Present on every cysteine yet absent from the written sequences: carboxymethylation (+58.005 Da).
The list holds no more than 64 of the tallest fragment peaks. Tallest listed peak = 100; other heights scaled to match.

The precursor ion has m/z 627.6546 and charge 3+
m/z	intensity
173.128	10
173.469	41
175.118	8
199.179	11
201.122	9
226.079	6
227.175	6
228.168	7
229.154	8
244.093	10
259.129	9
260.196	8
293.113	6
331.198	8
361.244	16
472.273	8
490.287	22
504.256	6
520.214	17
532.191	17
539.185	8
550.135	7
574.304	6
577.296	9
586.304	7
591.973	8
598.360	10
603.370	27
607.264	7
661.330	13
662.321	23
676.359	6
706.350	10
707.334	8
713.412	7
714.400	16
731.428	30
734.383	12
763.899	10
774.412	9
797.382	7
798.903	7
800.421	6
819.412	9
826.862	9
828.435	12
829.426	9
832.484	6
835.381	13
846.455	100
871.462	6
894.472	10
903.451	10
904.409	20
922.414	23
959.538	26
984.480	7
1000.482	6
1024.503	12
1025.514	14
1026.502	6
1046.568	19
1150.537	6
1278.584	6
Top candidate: VKN(deam)AYEESLDQLETLK
Chance of being right: 90%
Modified residues: deamidation on N3; Chemical formula: C82H133N19O31; Mass error: +0.3 ppm; Explained intensity: 49%; Bonds covered: 10 of 15; Neutral mass: 1879.942 Da
Fragment annotation: {"internal SL-CO": 173.128, "internal SL": 201.122, "b2": 228.168, "internal DQ": 244.093, "y2": 260.196, "internal YE": 293.113, "y3": 361.244, "y4-H2O": 472.273, "y4": 490.287, "b5": 577.296, "y5": 603.370, "y6-H2O": 713.412, "y6-NH3": 714.400, "y6": 731.428, "y7-NH3": 829.426, "b7": 835.381, "y7": 846.455, "b8-H2O": 904.409, "b8": 922.414, "y8": 959.538, "y9": 1046.568, "b11": 1278.584}

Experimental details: Origin (species): Sus scrofa. Sample conditions: material: vocal fold; treatment: native (not decellularized). Digestion protease: trypsin. Data were collected on Orbitrap Fusion.